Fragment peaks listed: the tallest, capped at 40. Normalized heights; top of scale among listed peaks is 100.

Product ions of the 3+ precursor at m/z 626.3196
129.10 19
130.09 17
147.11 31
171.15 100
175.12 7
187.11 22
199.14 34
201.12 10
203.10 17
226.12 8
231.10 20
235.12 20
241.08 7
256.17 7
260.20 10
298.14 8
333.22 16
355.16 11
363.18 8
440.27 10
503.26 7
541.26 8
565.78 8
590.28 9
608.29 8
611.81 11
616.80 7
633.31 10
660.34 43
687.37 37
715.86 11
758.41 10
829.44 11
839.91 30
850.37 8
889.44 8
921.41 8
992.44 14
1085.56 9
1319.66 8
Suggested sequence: VVTEEPHQQAAPQEK[Carboxymethyl]K
Estimated confidence: 0.75
Other contenders: none found
Neutral mass: 1875.937 Da
Fragment matches: 147.11 is y1, 333.22 is y2, 687.37 is y5, 758.41 is y6, 829.44 is y7, 1085.56 is y9, 611.81 is y10++, 1319.66 is y11, 660.34 is y11++, 839.91 is y14++, 889.44 is y15++, 199.14 is b2, 129.10 is y1-H2O, 130.09 is y1-NH3, 715.86 is y12-H2O++, 171.15 is a2, 201.12 is internal-VT, 203.10 is internal-TE-CO, 226.12 is internal-PQ, 231.10 is internal-TE, 235.12 is internal-PH, 355.16 is internal-PQE, 363.18 is internal-PHQ, 541.26 is internal-PQEK[Carboxymethyl], 633.31 is internal-PHQQAA

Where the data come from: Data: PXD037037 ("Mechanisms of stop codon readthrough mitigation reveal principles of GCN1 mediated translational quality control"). Species listed for the study: Caenorhabditis elegans and Homo sapiens. Digested with trypsin. Which instrument and fragmentation? Q Exactive HF and HCD.